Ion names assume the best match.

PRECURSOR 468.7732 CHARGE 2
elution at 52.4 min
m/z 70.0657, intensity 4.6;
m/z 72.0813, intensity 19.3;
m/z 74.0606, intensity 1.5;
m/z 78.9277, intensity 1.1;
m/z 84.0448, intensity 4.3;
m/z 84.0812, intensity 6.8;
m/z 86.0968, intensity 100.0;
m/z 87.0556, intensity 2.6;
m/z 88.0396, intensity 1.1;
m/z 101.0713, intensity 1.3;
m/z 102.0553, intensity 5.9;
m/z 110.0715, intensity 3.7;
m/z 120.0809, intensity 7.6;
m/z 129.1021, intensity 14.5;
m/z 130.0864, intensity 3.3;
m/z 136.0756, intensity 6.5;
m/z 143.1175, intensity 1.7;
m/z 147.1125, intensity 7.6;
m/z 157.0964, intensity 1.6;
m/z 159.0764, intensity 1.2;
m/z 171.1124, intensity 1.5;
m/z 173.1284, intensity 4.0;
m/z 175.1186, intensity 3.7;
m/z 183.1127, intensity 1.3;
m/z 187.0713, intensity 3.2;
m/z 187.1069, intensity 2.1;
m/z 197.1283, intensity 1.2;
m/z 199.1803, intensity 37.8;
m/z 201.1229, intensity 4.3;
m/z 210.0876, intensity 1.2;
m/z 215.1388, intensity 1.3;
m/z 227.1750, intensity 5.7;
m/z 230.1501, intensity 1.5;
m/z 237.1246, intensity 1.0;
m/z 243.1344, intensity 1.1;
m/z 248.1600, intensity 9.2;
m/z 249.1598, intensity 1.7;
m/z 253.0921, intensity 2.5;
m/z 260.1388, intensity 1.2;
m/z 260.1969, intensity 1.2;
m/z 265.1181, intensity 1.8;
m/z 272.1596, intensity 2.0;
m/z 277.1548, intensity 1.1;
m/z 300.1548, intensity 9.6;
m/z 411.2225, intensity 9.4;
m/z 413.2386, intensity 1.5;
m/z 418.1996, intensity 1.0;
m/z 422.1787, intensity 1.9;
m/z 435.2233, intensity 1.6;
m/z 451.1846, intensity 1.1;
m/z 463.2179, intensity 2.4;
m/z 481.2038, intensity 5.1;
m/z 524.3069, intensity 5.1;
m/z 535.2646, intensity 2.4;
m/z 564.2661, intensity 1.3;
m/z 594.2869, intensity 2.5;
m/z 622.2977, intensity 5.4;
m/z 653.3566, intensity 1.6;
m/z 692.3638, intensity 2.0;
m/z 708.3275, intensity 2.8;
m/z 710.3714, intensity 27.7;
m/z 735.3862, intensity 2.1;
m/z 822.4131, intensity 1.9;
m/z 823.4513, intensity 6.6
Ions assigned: 86.10 -> immonium L/I, 199.18 -> a2, 710.37 -> y6, 129.10 -> y1-H2O, 300.15 -> internal LGE, 411.22 -> y3, 248.16 -> y2, 147.11 -> y1, 84.08 -> immonium K-NH3, 823.45 -> y7, 136.08 -> immonium Y, 102.06 -> immonium E, 227.18 -> b2, 524.31 -> y4, 84.04 -> immonium E-H2O, 130.09 -> y1-NH3, 187.07 -> internal GE, 463.22 -> internal GEIY, 692.36 -> y6-H2O, 265.12 -> internal YT, 143.12 -> internal LG-CO, 249.16 -> internal IY-CO, 171.11 -> internal LG, 413.24 -> b4, 74.06 -> immonium T, 230.15 -> y2-H2O, 215.14 -> internal EI-CO, 159.08 -> internal GE-CO, 277.15 -> internal IY, 243.13 -> internal EI, 237.12 -> internal YT-CO
Top hit: LLGEIYTK
Estimated confidence: 99%
Elemental formula: C44H73N9O13; Precursor mass error: -1.0 ppm; Explained intensity: 74%; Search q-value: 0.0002; Protein match: LPS-assembly protein LptD central domain-containing protein (PBR_1820, D8DUR9); Protein positions: 289-296; Taxon: Segatella baroniae; Precursor neutral mass: 935.532 Da; Order not fixed by the main ion series: G3-E4

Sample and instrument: This sample is of Segatella baroniae B14 origin. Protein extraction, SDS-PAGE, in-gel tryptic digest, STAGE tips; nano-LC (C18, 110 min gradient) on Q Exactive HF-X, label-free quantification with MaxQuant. Sample conditions: strain: B14; material: cells; medium: M2-B. Enzyme: trypsin. Fragmentation by HCD.